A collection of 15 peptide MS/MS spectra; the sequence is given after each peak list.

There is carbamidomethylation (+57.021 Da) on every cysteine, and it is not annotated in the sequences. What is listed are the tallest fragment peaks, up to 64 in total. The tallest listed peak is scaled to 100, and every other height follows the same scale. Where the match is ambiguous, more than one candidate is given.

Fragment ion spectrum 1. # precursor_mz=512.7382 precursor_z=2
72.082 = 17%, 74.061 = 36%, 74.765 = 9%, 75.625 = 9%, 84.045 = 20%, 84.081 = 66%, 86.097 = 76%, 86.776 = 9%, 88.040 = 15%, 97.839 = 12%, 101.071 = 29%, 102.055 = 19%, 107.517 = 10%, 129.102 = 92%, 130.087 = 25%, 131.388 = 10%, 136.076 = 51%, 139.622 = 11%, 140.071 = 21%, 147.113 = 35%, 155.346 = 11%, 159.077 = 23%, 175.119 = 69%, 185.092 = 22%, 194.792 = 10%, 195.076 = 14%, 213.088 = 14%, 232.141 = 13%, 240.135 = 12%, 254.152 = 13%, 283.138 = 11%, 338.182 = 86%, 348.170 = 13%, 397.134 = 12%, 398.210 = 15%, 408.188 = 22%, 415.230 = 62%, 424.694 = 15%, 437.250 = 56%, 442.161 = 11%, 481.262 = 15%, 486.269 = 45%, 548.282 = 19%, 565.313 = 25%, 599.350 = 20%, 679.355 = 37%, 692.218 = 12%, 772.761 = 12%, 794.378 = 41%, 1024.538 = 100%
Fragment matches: 175.119 -> y1, 338.182 -> y2, 437.250 -> y3, 565.313 -> y4, 679.355 -> y5, 794.378 -> y6, 548.282 -> y4-NH3, 213.088 -> b2-H2O, 442.161 -> b4-H2O, 102.055 -> a1, 72.082 -> Imm-V, 74.061 -> Imm-T, 84.045 -> Imm-E-H2O, 88.040 -> Imm-D, 101.071 -> Imm-Q, 136.076 -> Imm-Y
What it could be:
#1 ETDNQVYR (99%)
Precursor mass error: -0.3 ppm; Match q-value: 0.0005

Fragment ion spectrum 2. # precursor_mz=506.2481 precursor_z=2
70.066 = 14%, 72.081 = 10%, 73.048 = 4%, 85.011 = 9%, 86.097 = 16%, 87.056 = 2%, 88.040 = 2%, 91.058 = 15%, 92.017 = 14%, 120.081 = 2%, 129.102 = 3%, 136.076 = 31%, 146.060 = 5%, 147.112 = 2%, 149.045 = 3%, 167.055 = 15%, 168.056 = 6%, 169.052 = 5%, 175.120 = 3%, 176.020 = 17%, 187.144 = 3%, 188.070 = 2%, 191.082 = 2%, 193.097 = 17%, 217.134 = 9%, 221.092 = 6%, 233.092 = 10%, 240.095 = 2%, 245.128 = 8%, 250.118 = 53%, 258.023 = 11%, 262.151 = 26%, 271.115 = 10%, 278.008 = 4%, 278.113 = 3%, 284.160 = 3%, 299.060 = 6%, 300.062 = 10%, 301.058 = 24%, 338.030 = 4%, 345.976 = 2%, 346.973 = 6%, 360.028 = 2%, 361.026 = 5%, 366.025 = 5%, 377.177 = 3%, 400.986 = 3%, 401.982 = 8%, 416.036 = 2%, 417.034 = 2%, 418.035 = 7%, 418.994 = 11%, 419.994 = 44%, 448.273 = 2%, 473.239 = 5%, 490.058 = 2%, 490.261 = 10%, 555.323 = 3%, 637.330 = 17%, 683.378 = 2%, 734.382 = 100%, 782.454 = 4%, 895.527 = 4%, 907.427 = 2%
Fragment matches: 175.120 -> y1, 262.151 -> y2, 377.177 -> y3, 490.261 -> y4, 637.330 -> y5, 734.382 -> y6, 278.113 -> b2, 473.239 -> y4-NH3, 87.056 -> a1, 250.118 -> a2, 217.134 -> PF-CO internal, 245.128 -> PF internal, 70.066 -> Imm-P, 86.097 -> Imm-L/I, 88.040 -> Imm-D, 120.081 -> Imm-F, 136.076 -> Imm-Y
What it could be:
#1 NYPFIDSR (99%)
Precursor mass error: -0.5 ppm; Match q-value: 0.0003

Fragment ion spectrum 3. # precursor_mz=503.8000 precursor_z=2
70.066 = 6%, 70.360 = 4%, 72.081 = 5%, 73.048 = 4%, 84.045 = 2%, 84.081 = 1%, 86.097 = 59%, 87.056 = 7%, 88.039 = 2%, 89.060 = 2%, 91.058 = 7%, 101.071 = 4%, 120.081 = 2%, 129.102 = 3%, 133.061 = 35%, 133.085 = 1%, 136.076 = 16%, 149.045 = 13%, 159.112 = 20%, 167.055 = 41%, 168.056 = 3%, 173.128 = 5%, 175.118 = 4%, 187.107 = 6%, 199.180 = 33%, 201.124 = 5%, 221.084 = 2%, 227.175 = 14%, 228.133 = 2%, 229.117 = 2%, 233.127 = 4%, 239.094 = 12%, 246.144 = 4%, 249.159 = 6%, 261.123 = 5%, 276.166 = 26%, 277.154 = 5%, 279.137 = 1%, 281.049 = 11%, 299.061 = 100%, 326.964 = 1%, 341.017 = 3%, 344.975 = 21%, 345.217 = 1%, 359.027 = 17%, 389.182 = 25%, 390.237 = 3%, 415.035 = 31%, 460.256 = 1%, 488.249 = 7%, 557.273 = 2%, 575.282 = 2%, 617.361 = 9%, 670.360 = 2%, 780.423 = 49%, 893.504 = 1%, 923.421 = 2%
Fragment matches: 175.118 -> y1, 276.166 -> y2, 617.361 -> y5, 780.423 -> y6, 893.504 -> y7, 227.175 -> b2, 390.237 -> b3, 199.180 -> a2, 86.097 -> Imm-L/I, 88.039 -> Imm-D, 136.076 -> Imm-Y
What it could be:
#1 IIYLIDTR (95%)
Precursor mass error: -0.4 ppm; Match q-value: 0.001

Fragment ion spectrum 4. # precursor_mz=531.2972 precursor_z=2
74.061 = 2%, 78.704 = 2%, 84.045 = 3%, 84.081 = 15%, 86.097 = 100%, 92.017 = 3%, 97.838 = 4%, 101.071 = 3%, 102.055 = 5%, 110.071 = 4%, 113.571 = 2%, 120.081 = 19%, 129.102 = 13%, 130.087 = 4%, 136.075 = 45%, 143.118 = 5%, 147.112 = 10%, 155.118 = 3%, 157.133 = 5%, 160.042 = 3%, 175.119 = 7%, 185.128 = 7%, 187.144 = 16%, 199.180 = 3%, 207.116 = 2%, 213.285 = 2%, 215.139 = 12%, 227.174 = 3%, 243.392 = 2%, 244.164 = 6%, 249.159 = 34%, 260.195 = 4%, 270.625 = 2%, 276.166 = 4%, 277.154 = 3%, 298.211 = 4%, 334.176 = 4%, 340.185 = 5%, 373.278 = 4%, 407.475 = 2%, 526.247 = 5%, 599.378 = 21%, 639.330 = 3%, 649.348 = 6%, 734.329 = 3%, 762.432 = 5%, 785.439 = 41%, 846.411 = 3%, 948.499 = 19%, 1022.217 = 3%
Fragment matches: 147.112 -> y1, 260.195 -> y2, 373.278 -> y3, 599.378 -> y5, 785.439 -> y7, 948.499 -> y8, 277.154 -> b2, 334.176 -> b3, 129.102 -> y1-H2O, 130.087 -> y1-NH3, 249.159 -> a2, 199.180 -> LL-CO internal, 227.174 -> LL internal, 340.185 -> PEL internal, 84.045 -> Imm-E-H2O, 84.081 -> Imm-K-NH3, 86.097 -> Imm-L/I, 102.055 -> Imm-E, 136.075 -> Imm-Y
What it could be:
#1 IYGEPELLK (99%)
Precursor mass error: -0.6 ppm; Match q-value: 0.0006

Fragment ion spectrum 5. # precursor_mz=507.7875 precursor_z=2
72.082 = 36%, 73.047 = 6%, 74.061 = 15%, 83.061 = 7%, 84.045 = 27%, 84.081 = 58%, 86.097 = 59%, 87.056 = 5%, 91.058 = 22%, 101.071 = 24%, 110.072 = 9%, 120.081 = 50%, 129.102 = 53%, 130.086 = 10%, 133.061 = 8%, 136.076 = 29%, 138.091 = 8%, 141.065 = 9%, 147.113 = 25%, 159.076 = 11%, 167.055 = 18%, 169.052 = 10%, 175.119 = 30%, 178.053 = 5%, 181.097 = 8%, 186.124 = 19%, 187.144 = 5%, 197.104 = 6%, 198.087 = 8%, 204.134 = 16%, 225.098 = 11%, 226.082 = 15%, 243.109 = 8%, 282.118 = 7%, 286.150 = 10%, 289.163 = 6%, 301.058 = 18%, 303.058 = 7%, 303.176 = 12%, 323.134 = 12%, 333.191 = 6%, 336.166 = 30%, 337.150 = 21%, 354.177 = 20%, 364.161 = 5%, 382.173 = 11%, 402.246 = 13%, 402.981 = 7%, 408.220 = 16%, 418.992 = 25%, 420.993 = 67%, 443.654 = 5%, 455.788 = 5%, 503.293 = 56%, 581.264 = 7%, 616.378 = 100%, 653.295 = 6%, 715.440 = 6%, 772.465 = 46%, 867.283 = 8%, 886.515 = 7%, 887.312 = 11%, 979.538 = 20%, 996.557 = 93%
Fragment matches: 175.119 -> y1, 303.176 -> y2, 402.246 -> y3, 503.293 -> y4, 616.378 -> y5, 715.440 -> y6, 772.465 -> y7, 886.515 -> y8, 243.109 -> b2, 286.150 -> y2-NH3, 225.098 -> b2-H2O, 226.082 -> b2-NH3, 282.118 -> b3-H2O, 382.173 -> b4-NH3, 101.071 -> a1, 72.082 -> Imm-V, 74.061 -> Imm-T, 84.045 -> Imm-Q-NH3, 86.097 -> Imm-L/I, 87.056 -> Imm-N
What it could be:
#1 QNGVLTVQR (99%)
Precursor mass error: -1.3 ppm; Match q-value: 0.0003

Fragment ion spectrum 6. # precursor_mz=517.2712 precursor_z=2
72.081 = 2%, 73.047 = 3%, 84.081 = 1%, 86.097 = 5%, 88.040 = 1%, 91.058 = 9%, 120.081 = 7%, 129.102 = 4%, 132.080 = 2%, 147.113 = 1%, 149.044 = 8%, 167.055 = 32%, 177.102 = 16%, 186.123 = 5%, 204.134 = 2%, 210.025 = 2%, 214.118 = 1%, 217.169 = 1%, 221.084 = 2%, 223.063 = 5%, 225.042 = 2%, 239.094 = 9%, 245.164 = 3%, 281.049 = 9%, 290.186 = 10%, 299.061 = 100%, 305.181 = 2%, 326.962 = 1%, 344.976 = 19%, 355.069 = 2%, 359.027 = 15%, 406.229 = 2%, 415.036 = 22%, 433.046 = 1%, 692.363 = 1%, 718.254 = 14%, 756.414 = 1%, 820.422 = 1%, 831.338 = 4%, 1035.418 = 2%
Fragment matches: 147.113 -> y1, 692.363 -> y6, 820.422 -> y7, 214.118 -> b2, 129.102 -> y1-H2O, 186.123 -> a2, 72.081 -> Imm-V, 84.081 -> Imm-K-NH3, 86.097 -> Imm-L/I, 88.040 -> Imm-D
What it could be:
#1 NVQDVLM(+15.99)AK (90%)
Precursor mass error: +0.5 ppm; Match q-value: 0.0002

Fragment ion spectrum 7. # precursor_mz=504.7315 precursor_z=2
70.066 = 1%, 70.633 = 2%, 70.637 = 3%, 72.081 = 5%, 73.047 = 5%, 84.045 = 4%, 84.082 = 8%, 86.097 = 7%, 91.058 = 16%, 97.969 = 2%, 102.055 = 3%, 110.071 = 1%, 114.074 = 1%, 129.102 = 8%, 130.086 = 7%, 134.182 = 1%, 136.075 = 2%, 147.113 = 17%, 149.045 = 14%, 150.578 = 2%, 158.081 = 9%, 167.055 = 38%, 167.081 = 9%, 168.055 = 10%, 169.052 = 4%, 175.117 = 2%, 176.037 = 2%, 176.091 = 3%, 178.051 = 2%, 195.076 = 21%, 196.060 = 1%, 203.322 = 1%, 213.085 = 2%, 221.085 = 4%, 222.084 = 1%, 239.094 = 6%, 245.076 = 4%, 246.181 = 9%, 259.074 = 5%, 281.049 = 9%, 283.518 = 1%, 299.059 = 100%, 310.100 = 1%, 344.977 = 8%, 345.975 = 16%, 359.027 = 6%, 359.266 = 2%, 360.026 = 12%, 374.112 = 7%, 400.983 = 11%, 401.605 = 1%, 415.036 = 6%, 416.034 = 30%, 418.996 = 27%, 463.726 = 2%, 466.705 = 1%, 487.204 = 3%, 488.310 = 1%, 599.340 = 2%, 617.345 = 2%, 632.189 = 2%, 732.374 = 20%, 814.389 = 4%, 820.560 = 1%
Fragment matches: 147.113 -> y1, 246.181 -> y2, 359.266 -> y3, 488.310 -> y4, 617.345 -> y5, 732.374 -> y6, 129.102 -> y1-H2O, 130.086 -> y1-NH3, 599.340 -> y5-H2O, 213.085 -> b2-CH4SO, 259.074 -> b2-H2O, 632.189 -> b5-H2O, 102.055 -> a1, 72.081 -> Imm-V, 84.045 -> Imm-E-H2O, 84.082 -> Imm-K-NH3, 86.097 -> Imm-L/I
What it could be:
#1 EM(+15.99)DEEIVK (99%)
Precursor mass error: +0.3 ppm; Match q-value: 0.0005

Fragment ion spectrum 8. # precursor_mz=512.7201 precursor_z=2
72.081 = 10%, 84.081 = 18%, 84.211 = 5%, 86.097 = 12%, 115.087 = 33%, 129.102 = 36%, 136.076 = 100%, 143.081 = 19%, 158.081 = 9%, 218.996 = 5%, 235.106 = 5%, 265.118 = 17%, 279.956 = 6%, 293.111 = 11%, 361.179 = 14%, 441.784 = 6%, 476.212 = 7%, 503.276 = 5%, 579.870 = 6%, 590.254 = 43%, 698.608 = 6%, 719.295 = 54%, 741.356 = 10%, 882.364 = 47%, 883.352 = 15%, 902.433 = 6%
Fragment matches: 361.179 -> y3, 476.212 -> y4, 590.254 -> y5, 719.295 -> y6, 882.364 -> y7, 143.081 -> b2, 115.087 -> a2, 235.106 -> AY internal, 265.118 -> YE-CO internal, 293.111 -> YE internal, 136.076 -> Imm-Y
What it could be:
#1 AAYENDEGR (99%)
Precursor mass error: -0.1 ppm; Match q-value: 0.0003

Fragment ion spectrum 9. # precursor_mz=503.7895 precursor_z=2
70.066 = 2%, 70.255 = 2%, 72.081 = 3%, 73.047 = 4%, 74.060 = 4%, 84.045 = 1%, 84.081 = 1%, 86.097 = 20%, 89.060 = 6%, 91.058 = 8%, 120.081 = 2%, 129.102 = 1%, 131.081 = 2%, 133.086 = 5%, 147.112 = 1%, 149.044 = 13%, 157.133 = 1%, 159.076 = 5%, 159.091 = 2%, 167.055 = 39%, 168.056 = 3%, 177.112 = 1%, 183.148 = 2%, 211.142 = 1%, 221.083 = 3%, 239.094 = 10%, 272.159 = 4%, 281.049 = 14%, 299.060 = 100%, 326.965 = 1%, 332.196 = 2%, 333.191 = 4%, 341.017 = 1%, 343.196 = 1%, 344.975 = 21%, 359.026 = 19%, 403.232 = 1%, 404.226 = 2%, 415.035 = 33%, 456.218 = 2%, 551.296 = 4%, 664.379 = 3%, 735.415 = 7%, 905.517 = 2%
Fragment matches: 147.112 -> y1, 333.191 -> y2, 404.226 -> y3, 551.296 -> y4, 664.379 -> y5, 735.415 -> y6, 905.517 -> y8, 159.076 -> b2, 272.159 -> b3, 343.196 -> b4, 129.102 -> y1-H2O, 74.060 -> a1, 131.081 -> a2, 84.081 -> Imm-K-NH3, 86.097 -> Imm-L/I, 120.081 -> Imm-F, 159.091 -> Imm-W
What it could be:
#1 TGLAIFAWK (99%)
Precursor mass error: -0.3 ppm; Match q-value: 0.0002

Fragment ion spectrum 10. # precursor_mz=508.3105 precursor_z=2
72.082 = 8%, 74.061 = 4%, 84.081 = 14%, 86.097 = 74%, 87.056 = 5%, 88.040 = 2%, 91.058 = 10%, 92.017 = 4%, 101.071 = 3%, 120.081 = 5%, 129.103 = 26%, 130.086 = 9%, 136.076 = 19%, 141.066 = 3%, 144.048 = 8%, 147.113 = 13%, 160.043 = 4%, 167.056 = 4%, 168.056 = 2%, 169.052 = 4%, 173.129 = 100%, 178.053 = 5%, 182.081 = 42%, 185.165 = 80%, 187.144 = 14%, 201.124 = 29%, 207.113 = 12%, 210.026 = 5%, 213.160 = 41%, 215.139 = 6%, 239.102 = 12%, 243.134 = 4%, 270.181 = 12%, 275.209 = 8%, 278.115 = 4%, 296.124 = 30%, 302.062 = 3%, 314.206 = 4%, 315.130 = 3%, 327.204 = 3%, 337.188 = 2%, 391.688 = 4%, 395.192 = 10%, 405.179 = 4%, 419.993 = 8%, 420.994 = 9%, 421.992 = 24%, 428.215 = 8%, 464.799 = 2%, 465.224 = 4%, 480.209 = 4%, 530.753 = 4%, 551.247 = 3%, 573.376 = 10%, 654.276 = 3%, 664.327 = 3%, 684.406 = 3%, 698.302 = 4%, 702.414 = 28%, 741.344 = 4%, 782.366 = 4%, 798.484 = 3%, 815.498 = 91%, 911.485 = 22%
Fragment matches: 147.113 -> y1, 275.209 -> y2, 573.376 -> y5, 702.414 -> y6, 815.498 -> y7, 464.799 -> y8++, 201.124 -> b2, 314.206 -> b3, 129.103 -> y1-H2O, 130.086 -> y1-NH3, 684.406 -> y6-H2O, 798.484 -> y7-NH3, 173.129 -> a2, 215.139 -> IE-CO internal, 243.134 -> IE internal, 315.130 -> ENA internal, 428.215 -> IENA internal, 84.081 -> Imm-K-NH3, 86.097 -> Imm-L/I, 87.056 -> Imm-N
What it could be:
#1 SIIENALKK (99%)
Precursor mass error: -0.9 ppm; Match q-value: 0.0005

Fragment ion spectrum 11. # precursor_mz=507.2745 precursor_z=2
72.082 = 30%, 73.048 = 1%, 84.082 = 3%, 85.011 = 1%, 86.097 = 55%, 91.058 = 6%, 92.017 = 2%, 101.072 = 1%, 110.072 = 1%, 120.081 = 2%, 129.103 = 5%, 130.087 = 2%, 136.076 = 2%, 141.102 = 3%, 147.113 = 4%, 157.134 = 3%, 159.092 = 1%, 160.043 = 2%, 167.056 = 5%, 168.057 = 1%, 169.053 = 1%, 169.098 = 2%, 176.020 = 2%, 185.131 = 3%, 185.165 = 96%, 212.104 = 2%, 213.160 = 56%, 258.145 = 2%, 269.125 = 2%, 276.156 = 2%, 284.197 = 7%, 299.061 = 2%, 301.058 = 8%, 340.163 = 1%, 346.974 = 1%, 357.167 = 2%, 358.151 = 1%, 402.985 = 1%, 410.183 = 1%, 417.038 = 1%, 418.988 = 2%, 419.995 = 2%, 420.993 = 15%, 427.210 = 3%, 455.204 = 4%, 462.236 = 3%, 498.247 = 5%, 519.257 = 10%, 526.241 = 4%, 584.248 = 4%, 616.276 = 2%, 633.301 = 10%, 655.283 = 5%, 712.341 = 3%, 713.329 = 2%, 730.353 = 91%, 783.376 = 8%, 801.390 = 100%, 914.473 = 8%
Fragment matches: 147.113 -> y1, 276.156 -> y2, 462.236 -> y3, 519.257 -> y4, 633.301 -> y5, 730.353 -> y6, 801.390 -> y7, 914.473 -> y8, 213.160 -> b2, 284.197 -> b3, 129.103 -> y1-H2O, 130.087 -> y1-NH3, 258.145 -> y2-H2O, 616.276 -> y5-NH3, 712.341 -> y6-H2O, 713.329 -> y6-NH3, 357.167 -> y6-NH3++, 783.376 -> y7-H2O, 185.165 -> a2, 141.102 -> AP-CO internal, 169.098 -> AP internal, 212.104 -> PN internal, 269.125 -> PNG internal, 340.163 -> APNG internal, 358.151 -> NGW internal, 455.204 -> PNGW internal, 584.248 -> PNGWE internal, 72.082 -> Imm-V, 84.082 -> Imm-K-NH3, 86.097 -> Imm-L/I, 159.092 -> Imm-W
What it could be:
#1 VIAPNGWEK (99%)
Precursor mass error: +0.3 ppm; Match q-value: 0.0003

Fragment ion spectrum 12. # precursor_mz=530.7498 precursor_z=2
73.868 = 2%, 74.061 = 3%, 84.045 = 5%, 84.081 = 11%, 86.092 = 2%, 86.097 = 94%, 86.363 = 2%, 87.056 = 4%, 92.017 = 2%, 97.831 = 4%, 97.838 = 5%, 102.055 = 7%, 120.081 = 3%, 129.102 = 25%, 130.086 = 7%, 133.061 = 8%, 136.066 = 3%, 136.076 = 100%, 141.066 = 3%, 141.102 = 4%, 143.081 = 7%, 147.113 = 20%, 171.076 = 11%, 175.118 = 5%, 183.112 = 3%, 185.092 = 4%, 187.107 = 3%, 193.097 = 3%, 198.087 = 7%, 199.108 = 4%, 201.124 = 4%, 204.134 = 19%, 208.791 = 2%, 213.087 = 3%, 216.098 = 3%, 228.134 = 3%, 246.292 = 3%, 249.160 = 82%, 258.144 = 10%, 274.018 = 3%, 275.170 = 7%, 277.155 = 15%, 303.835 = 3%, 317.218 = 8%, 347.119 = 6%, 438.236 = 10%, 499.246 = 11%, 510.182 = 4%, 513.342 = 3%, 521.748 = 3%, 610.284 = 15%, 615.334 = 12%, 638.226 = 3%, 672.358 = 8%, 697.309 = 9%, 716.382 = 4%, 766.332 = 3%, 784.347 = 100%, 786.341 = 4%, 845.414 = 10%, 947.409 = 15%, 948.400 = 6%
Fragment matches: 147.113 -> y1, 275.170 -> y2, 438.236 -> y3, 610.284 -> y5, 697.309 -> y6, 784.347 -> y7, 947.409 -> y8, 277.155 -> b2, 786.341 -> b7, 129.102 -> y1-H2O, 130.086 -> y1-NH3, 258.144 -> y2-NH3, 766.332 -> y7-H2O, 249.160 -> a2, 521.748 -> p-H2O++, 347.119 -> SSGD internal, 84.045 -> Imm-Q-NH3, 84.081 -> Imm-K-NH3, 86.097 -> Imm-L/I, 136.076 -> Imm-Y
What it could be:
#1 LYSSGDYQK (99%)
Precursor mass error: -2.1 ppm; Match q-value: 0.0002

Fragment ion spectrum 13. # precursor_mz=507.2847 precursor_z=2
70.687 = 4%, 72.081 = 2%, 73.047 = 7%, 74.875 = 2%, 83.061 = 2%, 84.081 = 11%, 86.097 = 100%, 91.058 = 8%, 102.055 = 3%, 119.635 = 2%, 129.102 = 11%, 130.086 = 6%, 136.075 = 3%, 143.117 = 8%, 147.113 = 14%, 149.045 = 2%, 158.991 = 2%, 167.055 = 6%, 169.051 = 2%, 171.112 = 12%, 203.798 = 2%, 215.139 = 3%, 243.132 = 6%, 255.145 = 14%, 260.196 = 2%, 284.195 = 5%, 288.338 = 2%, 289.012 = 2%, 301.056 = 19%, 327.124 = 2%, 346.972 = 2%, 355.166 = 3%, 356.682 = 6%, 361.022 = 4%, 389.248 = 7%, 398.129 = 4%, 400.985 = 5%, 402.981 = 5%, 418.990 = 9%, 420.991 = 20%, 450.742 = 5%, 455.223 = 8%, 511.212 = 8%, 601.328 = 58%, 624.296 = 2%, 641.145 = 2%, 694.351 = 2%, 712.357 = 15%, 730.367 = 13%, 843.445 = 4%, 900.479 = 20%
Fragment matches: 147.113 -> y1, 389.248 -> y3, 601.328 -> y5, 730.367 -> y6, 843.445 -> y7, 900.479 -> y8, 450.742 -> y8++, 171.112 -> b2, 284.195 -> b3, 129.102 -> y1-H2O, 130.086 -> y1-NH3, 712.357 -> y6-H2O, 356.682 -> y6-H2O++, 143.117 -> a2, 215.139 -> IE-CO internal, 243.132 -> IE internal, 455.223 -> PDNK internal, 84.081 -> Imm-K-NH3, 86.097 -> Imm-L/I, 102.055 -> Imm-E
What it could be:
#1 LGIEPDNKK (99%)
Precursor mass error: -0.5 ppm; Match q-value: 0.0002

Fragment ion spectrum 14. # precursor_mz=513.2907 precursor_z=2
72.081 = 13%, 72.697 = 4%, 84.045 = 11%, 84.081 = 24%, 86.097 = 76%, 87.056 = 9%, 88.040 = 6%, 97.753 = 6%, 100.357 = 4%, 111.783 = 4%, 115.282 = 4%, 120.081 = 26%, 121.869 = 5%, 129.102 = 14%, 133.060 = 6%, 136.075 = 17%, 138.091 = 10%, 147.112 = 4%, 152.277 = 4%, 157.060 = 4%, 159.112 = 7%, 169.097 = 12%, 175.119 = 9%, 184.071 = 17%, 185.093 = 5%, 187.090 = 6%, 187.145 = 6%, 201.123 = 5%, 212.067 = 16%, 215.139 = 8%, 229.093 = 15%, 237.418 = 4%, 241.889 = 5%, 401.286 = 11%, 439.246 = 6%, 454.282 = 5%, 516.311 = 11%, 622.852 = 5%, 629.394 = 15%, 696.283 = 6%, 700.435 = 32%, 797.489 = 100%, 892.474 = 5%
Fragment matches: 175.119 -> y1, 401.286 -> y3, 516.311 -> y4, 629.394 -> y5, 700.435 -> y6, 797.489 -> y7, 229.093 -> b2, 212.067 -> b2-NH3, 87.056 -> a1, 169.097 -> PA internal, 86.097 -> Imm-L/I, 88.040 -> Imm-D
What it could be:
#1 NNPALDILR (99%)
Precursor mass error: +0.3 ppm; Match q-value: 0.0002

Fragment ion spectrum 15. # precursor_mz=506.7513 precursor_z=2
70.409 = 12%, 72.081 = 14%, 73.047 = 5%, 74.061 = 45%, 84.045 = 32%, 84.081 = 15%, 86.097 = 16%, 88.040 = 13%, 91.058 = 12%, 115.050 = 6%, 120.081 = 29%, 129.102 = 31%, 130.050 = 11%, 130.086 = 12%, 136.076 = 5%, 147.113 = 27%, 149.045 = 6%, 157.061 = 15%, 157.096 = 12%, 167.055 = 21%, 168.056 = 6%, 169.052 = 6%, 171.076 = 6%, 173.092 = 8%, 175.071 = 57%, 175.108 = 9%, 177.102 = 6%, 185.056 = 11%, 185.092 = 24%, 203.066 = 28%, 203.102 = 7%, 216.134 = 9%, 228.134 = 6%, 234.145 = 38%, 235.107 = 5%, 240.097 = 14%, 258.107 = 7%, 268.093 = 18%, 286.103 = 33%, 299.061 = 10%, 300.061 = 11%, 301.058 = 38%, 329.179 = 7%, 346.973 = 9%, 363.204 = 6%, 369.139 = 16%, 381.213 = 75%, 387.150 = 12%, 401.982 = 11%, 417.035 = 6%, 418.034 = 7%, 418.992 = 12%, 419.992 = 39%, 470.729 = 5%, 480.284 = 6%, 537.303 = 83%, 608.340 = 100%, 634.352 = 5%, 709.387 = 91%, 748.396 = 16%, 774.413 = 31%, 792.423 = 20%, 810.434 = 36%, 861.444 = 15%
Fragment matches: 147.113 -> y1, 234.145 -> y2, 381.213 -> y3, 480.284 -> y4, 537.303 -> y5, 608.340 -> y6, 709.387 -> y7, 810.434 -> y8, 203.066 -> b2, 129.102 -> y1-H2O, 130.086 -> y1-NH3, 216.134 -> y2-H2O, 363.204 -> y3-H2O, 792.423 -> y8-H2O, 185.056 -> b2-H2O, 286.103 -> b3-H2O, 387.150 -> b4-H2O, 88.040 -> a1, 175.071 -> a2, 157.096 -> GV internal, 173.092 -> TA internal, 175.108 -> TT-CO internal, 185.092 -> TT-H2O internal, 203.102 -> TT internal, 228.134 -> AGV internal, 235.107 -> FS internal, 329.179 -> TAGV internal, 72.081 -> Imm-V, 74.061 -> Imm-T, 84.081 -> Imm-K-NH3, 120.081 -> Imm-F
What it could be:
#1 DSTTAGVFSK (99%)
Precursor mass error: +0.7 ppm; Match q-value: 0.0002

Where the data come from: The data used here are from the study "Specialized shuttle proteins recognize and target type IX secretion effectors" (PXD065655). The sample originates from Flavobacterium johnsoniae. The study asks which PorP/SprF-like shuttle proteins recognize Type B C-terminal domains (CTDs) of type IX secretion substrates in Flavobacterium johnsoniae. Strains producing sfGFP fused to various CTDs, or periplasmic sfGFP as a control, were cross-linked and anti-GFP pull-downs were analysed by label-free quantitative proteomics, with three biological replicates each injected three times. For digestion, trypsin was used. Acquired on Q Exactive Plus. Fragment peaks have been charge-reduced to 1+ wherever their charge could be determined.